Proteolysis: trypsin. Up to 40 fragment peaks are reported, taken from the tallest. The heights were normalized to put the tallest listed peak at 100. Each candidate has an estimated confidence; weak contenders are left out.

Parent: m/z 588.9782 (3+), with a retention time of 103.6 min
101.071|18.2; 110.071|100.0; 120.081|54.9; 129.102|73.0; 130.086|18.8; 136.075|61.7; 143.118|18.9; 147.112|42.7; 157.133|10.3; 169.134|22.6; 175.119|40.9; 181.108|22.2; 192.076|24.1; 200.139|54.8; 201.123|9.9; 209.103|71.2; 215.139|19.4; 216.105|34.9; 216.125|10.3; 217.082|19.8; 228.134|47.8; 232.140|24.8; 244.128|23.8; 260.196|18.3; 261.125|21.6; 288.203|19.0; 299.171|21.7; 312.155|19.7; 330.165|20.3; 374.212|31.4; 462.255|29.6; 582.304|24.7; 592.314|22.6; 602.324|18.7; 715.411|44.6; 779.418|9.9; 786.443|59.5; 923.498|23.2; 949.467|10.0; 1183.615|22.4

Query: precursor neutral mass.
1763.913 Da, calculated as (m/z − 1.00728) × 3.

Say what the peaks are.
y1 +R 175.119 | y3 +QA 374.212 | y5 +ID 602.324 | y6 +L 715.411 | y7 +A 786.443 | y8 +H 923.498 | y8 2+ 462.255 | y10 +PY 1183.615 | y10 2+ 592.314 | b2 +AH 209.103 | b5 +M(+15.99)LL 582.304 | a2 181.108 | int(M(+15.99)L) 261.125 | immonium Q 101.071 | immonium H 110.071 | immonium Y 136.075

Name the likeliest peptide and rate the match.
AHM(+15.99)LLPYHALIDQAR
Est. probability: 0.99
Lower-ranked matches: none close

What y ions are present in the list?
y1, y3, y5, y6, y7, y8 and y10.

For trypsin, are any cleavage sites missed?
There are none.

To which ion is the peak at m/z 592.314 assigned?
For m/z 592.314, the assignment is y10 2+: the last 10 residues (PYHALIDQAR), charge 2+.

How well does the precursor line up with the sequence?
The computed m/z is 588.9786; the error is therefore -0.8 ppm.